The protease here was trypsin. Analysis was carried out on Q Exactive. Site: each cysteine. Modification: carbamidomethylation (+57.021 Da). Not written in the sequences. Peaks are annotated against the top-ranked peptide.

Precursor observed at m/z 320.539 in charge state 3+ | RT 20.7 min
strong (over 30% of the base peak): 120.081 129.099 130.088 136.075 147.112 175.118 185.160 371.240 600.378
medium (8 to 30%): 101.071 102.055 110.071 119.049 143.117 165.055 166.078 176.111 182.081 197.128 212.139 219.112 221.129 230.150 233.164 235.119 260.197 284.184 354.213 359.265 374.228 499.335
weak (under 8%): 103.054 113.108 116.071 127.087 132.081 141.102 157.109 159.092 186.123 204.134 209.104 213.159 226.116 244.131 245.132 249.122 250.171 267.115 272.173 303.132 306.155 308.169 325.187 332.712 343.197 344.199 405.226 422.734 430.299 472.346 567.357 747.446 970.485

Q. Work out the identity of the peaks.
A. 175.118 y1 +R; 371.240 y3 +PV; 186.123 y3++; 499.335 y4 +K; 250.171 y4++; 600.378 y5 +T; 747.446 y6 +F; 374.228 y6++; 213.159 b2 +VI; 157.109 y1-H2O; 354.213 y3-NH3; 120.081 imm. F

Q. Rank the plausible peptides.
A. VIFTKPVR - secure